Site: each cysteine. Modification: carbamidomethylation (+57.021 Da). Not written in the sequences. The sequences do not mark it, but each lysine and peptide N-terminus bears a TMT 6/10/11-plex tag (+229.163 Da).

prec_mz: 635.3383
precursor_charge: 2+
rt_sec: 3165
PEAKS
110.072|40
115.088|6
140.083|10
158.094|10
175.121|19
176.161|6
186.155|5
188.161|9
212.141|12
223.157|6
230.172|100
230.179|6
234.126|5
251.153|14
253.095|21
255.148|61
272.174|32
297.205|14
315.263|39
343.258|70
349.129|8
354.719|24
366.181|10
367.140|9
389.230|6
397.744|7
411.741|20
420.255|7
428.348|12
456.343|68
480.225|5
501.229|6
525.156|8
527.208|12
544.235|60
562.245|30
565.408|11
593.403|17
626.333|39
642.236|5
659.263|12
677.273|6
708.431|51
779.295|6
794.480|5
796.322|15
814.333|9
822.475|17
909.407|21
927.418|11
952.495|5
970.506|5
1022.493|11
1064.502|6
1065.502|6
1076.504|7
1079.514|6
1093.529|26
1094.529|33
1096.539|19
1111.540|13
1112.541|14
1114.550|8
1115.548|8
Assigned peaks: y1 +R = 175.121, y4 +NCP[Oxidation] = 562.245, y5 +D = 677.273, y6 +H = 814.333, y7 +L = 927.418, b1 +L = 343.258, b2 +L = 456.343, b3 +H = 593.403, b4 +D = 708.431, b4(2+) = 354.719, b5 +N = 822.475, b5(2+) = 411.741, y1-NH3 = 158.094, y4-H2O = 544.235, y5-H2O = 659.263, y6-H2O = 796.322, y7-H2O = 909.407, a1 = 315.263, a2 = 428.348, a3 = 565.408, a5 = 794.480, precursor-H2O(2+) = 626.333, int. LH-CO = 223.157, int. LH = 251.153, int. HD = 253.095, int. LHD = 366.181, int. HDN = 367.140, int. LHDN = 480.225, immonium H = 110.072, intact tag = 230.172
Candidate: LLHDNCP[Oxidation]R, moderate
Observed mass: 1268.662 Da

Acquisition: Taxonomy: Desulfitobacterium hafniense DCB-2. Sample conditions: strain: DCB-2; material: cells; extract: OFF-Gel peptide fraction; fraction: 09. Digestion of the proteins employed trypsin. Instrument and fragmentation method: Orbitrap Fusion Lumos, HCD.